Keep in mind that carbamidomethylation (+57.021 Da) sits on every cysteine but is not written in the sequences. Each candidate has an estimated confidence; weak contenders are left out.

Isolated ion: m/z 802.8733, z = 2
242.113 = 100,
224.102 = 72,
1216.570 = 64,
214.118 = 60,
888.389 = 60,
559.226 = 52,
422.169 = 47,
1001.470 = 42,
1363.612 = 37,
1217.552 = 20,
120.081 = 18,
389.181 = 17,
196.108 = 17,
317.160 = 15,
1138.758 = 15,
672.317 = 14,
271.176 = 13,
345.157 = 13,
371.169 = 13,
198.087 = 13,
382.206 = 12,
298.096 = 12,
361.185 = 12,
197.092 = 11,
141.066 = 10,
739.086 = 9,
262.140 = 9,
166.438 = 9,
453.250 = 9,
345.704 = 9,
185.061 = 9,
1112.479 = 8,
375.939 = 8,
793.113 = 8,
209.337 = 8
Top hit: (+26)-NTFSQLSELHCDK
Certainty: very likely
PTMs: an acetaldehyde adduct on the N-terminus; Calculated mass: 1603.7301 Da; Bond coverage: 9 of 12; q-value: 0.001; Observed mass: 1603.732 Da; Order not fixed by the main ion series: S4-Q5, S7-E8, D12-K13
Fragment matches: 120.081 (imm. F), 141.066 (b1), 214.118 (a2), 224.102 (b2-H2O), 242.113 (b2), 262.140 (y2), 298.096 (internal HC), 361.185 (a3), 371.169 (b3-H2O), 389.181 (b3), 422.169 (y3), 559.226 (y4), 672.317 (y5), 888.389 (y7), 1001.470 (y8), 1216.570 (y10), 1363.612 (y11)

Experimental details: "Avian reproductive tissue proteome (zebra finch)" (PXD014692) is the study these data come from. In terms of species, the sample is from Taeniopygia guttata. Sample details: run type: fraction series; extract: RIPA buffer protein extract, SDS-PAGE in-gel tryptic digest. Protein cleavage by trypsin. Setup: Q Exactive, HCD.